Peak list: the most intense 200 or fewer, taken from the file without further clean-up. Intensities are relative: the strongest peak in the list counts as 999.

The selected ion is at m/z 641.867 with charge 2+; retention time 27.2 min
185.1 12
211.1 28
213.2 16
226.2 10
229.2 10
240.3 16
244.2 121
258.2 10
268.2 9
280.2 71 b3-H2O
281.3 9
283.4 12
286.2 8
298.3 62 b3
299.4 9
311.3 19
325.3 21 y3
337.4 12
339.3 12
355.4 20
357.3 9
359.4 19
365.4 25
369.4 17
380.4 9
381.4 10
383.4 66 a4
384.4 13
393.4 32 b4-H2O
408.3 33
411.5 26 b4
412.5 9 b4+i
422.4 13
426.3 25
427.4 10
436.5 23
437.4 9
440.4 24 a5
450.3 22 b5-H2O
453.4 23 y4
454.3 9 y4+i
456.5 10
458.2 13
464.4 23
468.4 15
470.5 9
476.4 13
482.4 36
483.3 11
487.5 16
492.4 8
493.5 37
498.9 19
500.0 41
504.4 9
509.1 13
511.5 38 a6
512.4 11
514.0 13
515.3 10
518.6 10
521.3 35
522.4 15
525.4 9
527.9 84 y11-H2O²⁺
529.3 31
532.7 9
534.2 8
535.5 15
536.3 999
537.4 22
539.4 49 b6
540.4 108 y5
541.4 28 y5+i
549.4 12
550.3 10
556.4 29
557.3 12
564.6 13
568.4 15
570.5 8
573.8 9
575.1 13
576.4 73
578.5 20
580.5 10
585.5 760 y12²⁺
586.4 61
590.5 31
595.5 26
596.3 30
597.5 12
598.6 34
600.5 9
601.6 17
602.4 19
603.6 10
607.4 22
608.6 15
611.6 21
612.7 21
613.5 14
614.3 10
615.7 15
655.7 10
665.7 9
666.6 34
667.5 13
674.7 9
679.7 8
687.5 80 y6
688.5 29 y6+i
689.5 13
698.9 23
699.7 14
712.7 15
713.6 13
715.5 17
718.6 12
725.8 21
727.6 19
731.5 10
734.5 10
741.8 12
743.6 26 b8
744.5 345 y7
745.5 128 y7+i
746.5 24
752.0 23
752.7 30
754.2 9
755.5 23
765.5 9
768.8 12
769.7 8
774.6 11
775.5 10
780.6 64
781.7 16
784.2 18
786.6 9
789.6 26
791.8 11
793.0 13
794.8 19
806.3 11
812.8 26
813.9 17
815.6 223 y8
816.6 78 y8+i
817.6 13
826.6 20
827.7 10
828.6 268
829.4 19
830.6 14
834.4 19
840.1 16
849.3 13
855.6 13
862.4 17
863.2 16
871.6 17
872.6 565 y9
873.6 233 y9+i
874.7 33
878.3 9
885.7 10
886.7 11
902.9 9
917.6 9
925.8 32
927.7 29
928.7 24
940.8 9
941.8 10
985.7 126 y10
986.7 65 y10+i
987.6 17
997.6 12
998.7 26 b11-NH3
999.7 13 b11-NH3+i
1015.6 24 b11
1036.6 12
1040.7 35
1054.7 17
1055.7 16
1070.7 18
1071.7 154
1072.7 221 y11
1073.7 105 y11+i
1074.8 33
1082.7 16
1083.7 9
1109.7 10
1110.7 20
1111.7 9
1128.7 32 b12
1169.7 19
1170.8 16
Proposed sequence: LPSLGAGFSQGLK(+8) [very high]
Chemical formula: C52[13C]6H95N13[15N]2O17; Matched intensity: 47%; Bond coverage: 12 of 12; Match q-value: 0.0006; Measured neutral mass: 1281.719 Da; Order taken from the database: none

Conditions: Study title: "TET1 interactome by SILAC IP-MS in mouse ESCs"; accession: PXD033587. Organism(s): Mus musculus. Protease used: trypsin. Spectra were recorded on LTQ Orbitrap Velos using CID fragmentation. Fragment tolerance: 0.5 m/z.